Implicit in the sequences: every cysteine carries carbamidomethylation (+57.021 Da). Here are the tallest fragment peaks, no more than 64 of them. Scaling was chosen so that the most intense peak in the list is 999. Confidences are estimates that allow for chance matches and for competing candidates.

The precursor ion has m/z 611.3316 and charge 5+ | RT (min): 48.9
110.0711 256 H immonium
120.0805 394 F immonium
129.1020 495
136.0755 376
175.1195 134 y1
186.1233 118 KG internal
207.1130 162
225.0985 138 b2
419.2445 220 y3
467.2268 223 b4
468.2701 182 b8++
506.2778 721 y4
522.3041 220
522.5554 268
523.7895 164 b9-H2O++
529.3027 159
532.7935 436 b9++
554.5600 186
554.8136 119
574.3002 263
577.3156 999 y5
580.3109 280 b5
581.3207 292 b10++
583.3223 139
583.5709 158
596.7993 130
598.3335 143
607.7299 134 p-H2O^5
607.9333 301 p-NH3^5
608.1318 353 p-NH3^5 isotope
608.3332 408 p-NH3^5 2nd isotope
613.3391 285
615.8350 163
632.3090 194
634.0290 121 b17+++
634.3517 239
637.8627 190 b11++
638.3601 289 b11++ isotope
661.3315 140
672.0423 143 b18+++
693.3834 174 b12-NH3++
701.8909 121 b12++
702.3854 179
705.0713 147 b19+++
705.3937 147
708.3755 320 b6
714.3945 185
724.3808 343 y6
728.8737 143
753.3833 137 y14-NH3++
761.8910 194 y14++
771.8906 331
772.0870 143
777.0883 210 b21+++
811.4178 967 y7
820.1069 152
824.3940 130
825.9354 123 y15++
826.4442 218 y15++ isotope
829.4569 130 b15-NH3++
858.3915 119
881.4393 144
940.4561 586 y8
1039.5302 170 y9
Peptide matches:
1. HSELLQKVEPLQKGSPKNVESFASMLR, probability 99%
Molecular formula: C134H222N38O41S
Calculated monoisotopic mass: 3051.6175 Da
Explained intensity: 65%
Backbone bonds with an ion: 19 of 26
Observed mass: 3051.622 Da

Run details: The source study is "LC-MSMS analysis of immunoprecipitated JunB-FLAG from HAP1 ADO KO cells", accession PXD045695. Organism(s): Homo sapiens. Experimental condition: strain: HAP1; material: cells; genotype: ADO knockout, transfected with JUNB-FLAG plasmid; health: chronic myelogenous leukemia derived cell line; treatment: non-targeting control siRNA; dose: 25 nM siRNA; medium: IMDM; extract: JUNB-FLAG immunoprecipitation (Flag-Trap), Arg-C digest. Instrument used: Orbitrap Eclipse. Fragmentation used: HCD.